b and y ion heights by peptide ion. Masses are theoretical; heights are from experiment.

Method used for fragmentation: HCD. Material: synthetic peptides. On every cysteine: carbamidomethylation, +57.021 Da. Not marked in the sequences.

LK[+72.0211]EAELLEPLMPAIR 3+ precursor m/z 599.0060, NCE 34
175.119[115] y1
228.650[27] y4^2
288.203[23] y2
314.207[109] b2
322.169[11] b5^2
359.240[17] y3
378.711[9] b6^2
399.239[156] y7^2
443.250[94] b3
456.293[625] y4
514.287[68] b4
587.333[384] y5
643.330[183] b5
700.417[195] y6
756.414[245] b6
797.470[999] y7
869.498[31] b7
926.513[112] y8
998.540[38] b8
1039.597[14] y9

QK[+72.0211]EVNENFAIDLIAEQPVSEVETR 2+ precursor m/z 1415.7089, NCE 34
175.119[178] y1
276.167[258] y2
329.182[213] b2
405.209[98] y3
458.225[266] b3
504.278[163] y4
557.293[83] b4
633.320[107] y5
720.352[210] y6
819.421[82] y7
916.473[999] y8
1044.532[229] y9
1173.575[313] y10
1244.612[693] y11
1245.611[502] b10
1357.696[289] y12
1470.780[259] y13
1585.807[387] y14
1586.806[321] b13
1698.891[212] y15
1769.928[164] y16
1916.996[82] y17

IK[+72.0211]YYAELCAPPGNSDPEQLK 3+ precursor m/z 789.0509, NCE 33
147.113[426] y1
260.197[203] y2
314.207[362] b2
388.255[55] y3
477.271[87] b3
542.767[212] y10^2
591.293[999] y11^2
614.351[644] y5
640.334[134] b4
711.371[135] b5
840.414[360] b6
930.453[132] y8
953.498[135] b7
987.474[180] y9
1084.527[428] y10
1181.580[644] y11

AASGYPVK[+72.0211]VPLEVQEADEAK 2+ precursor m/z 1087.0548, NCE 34
143.081[18] b2
147.113[33] y1
218.150[55] y2
230.114[27] b3
287.135[46] b4
347.193[34] y3
450.198[95] b5
462.219[56] y4
533.257[58] y5
646.320[42] b7
662.299[115] y6
790.358[95] y7
846.436[29] b8
889.426[109] y8
945.504[28] b9
1018.469[92] y9
1131.553[29] y10
1228.606[999] y11
1327.674[234] y12
1527.790[101] y13
1723.911[160] y15